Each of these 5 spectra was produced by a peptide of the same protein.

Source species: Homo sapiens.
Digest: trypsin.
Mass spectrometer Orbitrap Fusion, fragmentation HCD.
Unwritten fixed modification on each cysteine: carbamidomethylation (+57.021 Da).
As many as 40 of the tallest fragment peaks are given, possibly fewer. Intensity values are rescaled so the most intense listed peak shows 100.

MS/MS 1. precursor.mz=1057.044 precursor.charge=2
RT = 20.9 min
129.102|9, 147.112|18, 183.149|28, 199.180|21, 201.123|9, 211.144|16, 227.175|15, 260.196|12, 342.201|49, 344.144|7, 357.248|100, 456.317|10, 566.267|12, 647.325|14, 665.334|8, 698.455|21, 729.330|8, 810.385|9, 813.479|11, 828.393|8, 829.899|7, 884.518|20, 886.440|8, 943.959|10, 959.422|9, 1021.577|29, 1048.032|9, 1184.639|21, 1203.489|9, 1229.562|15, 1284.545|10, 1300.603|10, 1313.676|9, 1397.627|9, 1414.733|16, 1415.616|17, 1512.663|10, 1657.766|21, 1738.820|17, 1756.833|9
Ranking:
  LLDIDETEYHADGGKVPIK - very high
Peaks accounted for: 147.112 is y1 | 260.196 is y2 | 357.248 is y3 | 456.317 is y4 | 698.455 is y7 | 813.479 is y8 | 884.518 is y9 | 1021.577 is y10 | 1184.639 is y11 | 1313.676 is y12 | 1414.733 is y13 | 829.899 is y15++ | 886.440 is y16++ | 943.959 is y17++ | 227.175 is b2 | 342.201 is b3 | 1229.562 is b10 | 1300.603 is b11 | 1415.616 is b12 | 1657.766 is b15 | 1756.833 is b16 | 129.102 is y1-H2O | 1397.627 is b12-H2O | 1738.820 is b16-H2O | 199.180 is a2 | 1048.032 is parent-H2O++ | 183.149 is internal PI-CO | 211.144 is internal PI | 344.144 is internal DID

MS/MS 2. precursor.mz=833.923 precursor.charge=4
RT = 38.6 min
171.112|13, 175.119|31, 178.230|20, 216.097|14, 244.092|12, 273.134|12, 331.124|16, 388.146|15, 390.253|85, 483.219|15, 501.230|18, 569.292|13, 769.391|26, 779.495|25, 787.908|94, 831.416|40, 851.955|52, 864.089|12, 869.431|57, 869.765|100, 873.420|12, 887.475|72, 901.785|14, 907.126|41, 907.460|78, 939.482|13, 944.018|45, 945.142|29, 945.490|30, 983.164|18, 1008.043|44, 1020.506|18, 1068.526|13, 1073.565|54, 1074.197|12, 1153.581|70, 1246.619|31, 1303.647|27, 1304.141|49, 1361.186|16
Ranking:
  LGSQDLLNWCMQIAKGMSYLEDVRLVHR - very high
Peaks accounted for: 175.119 is y1 | 779.495 is y6 | 390.253 is y6++ | 787.908 is y13++ | 851.955 is y14++ | 887.475 is y15++ | 944.018 is y16++ | 1008.043 is y17++ | 1073.565 is y18++ | 1153.581 is y19++ | 769.391 is y19+++ | 1246.619 is y20++ | 831.416 is y20+++ | 1303.647 is y21++ | 869.431 is y21+++ | 907.126 is y22+++ | 983.164 is y24+++ | 171.112 is b2 | 501.230 is b5 | 483.219 is b5-H2O | 216.097 is internal SQ | 244.092 is internal QD | 331.124 is internal SQD | 388.146 is internal GSQD | 869.765 is y21+++ isotope | 907.460 is y22+++ isotope | 1304.141 is y21++ isotope

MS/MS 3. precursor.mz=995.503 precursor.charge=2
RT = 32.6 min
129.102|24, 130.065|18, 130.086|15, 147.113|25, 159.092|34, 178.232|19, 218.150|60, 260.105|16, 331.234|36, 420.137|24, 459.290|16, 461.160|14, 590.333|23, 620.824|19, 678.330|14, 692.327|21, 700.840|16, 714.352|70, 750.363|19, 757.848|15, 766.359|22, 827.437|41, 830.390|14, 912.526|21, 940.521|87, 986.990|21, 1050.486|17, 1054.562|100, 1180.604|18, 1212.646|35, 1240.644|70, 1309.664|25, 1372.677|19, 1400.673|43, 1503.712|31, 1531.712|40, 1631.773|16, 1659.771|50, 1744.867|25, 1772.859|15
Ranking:
  GRLGSQDLLNWCMQIAK - very high
Peaks accounted for: 147.113 is y1 | 218.150 is y2 | 331.234 is y3 | 459.290 is y4 | 590.333 is y5 | 750.363 is y6 | 1050.486 is y8 | 714.352 is b7 | 827.437 is b8 | 940.521 is b9 | 1054.562 is b10 | 1240.644 is b11 | 620.824 is b11++ | 1400.673 is b12 | 700.840 is b12++ | 1531.712 is b13 | 766.359 is b13++ | 1659.771 is b14 | 830.390 is b14++ | 1772.859 is b15 | 129.102 is y1-H2O | 130.086 is y1-NH3 | 692.327 is b12-NH3++ | 757.848 is b13-NH3++ | 912.526 is a9 | 1212.646 is a11 | 1372.677 is a12 | 1503.712 is a13 | 1631.773 is a14 | 1744.867 is a15 | 986.990 is parent-NH3++ | 260.105 is internal MQ | 420.137 is internal CMQ | 461.160 is internal NWC | 159.092 is W immonium

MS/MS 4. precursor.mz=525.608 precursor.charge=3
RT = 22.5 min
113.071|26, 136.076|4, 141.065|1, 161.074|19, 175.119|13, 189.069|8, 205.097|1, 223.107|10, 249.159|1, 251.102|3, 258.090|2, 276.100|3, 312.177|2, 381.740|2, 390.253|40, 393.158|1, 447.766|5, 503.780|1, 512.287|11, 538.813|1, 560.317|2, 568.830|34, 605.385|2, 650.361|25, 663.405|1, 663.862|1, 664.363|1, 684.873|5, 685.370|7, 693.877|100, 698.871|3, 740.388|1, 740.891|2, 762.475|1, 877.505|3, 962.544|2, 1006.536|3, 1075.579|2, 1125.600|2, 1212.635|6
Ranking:
  GMSYLEDVRLVHR - very high
Peaks accounted for: 175.119 is y1 | 312.177 is y2 | 390.253 is y6++ | 447.766 is y7++ | 512.287 is y8++ | 568.830 is y9++ | 650.361 is y10++ | 693.877 is y11++ | 189.069 is b2 | 276.100 is b3 | 663.405 is y5-NH3 | 762.475 is y6-NH3 | 381.740 is y6-NH3++ | 877.505 is y7-NH3 | 1006.536 is y8-NH3 | 503.780 is y8-NH3++ | 560.317 is y9-NH3++ | 684.873 is y11-H2O++ | 685.370 is y11-NH3++ | 258.090 is b3-H2O | 161.074 is a2 | 223.107 is internal SY-CO | 251.102 is internal SY | 136.076 is Y immonium

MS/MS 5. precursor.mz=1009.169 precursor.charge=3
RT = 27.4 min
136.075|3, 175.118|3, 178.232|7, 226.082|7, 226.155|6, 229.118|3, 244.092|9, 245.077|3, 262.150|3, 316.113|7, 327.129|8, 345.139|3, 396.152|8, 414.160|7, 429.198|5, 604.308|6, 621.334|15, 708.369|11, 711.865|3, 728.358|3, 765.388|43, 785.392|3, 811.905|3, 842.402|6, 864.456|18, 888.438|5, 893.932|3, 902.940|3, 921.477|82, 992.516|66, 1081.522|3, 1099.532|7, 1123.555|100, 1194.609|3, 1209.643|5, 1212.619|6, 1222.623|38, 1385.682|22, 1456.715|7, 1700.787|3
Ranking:
  ENTSPKANKEILDEAYVMAGVGSPYVSR - very high
Peaks accounted for: 175.118 is y1 | 262.150 is y2 | 621.334 is y5 | 708.369 is y6 | 765.388 is y7 | 864.456 is y8 | 921.477 is y9 | 992.516 is y10 | 1123.555 is y11 | 1222.623 is y12 | 1385.682 is y13 | 1456.715 is y14 | 1700.787 is y16 | 244.092 is b2 | 345.139 is b3 | 728.358 is b7 | 842.402 is b8 | 1099.532 is b10 | 1212.619 is b11 | 785.392 is b14++ | 1081.522 is b20++ | 604.308 is y5-NH3 | 226.082 is b2-H2O | 327.129 is b3-H2O | 414.160 is b4-H2O | 1194.609 is b11-H2O | 711.865 is b13-H2O++ | 811.905 is b15-H2O++ | 893.932 is b16-NH3++ | 226.155 is internal PK | 229.118 is internal LD | 245.077 is internal DE | 316.113 is internal DEA | 429.198 is internal LDEA | 136.075 is Y immonium

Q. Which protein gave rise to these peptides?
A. Receptor tyrosine-protein kinase erbB-2 (ERBB2, P04626).

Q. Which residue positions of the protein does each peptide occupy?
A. ENTSPKANKEILDEAYVMAGVGSPYVSR (757-784), GRLGSQDLLNWCMQIAK (815-831), LGSQDLLNWCMQIAKGMSYLEDVRLVHR (817-844), GMSYLEDVRLVHR (832-844), LLDIDETEYHADGGKVPIK (869-887).

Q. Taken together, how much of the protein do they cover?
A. covered=77; length=1255 residues; coverage=6%